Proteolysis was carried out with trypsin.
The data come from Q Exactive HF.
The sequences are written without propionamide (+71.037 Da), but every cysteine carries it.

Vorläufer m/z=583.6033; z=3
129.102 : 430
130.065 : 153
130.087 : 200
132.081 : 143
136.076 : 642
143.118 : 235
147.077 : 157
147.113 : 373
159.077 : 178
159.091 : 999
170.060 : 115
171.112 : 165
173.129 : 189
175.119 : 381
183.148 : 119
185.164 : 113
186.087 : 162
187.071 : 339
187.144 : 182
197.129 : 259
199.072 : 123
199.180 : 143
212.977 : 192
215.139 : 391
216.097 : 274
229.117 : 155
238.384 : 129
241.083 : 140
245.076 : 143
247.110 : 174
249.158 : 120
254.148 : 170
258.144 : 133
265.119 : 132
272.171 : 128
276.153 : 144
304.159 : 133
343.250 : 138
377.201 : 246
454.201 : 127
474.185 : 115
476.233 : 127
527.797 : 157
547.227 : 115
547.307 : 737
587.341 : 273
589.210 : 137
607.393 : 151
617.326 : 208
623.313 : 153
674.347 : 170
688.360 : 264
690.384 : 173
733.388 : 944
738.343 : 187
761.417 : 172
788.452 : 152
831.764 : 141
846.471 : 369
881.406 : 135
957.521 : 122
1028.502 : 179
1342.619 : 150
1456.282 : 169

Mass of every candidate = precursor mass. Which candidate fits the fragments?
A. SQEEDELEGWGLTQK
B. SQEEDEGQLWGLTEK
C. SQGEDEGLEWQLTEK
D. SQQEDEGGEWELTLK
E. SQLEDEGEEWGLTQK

Answer: B
The matched b and y ions number 4 for A, 9 for B, 4 for C, 2 for D and 2 for E.

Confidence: 99%
Identified fragments: {"y1-H2O": 129.10, "y1-NH3": 130.09, "y1": 147.11, "immonium W": 159.09, "b2-NH3": 199.07, "b2": 216.10, "y2-H2O": 258.14, "y2": 276.15, "y3": 377.20, "b4": 474.19, "y5": 547.31, "b5": 589.21, "y6": 733.39, "y7": 846.47}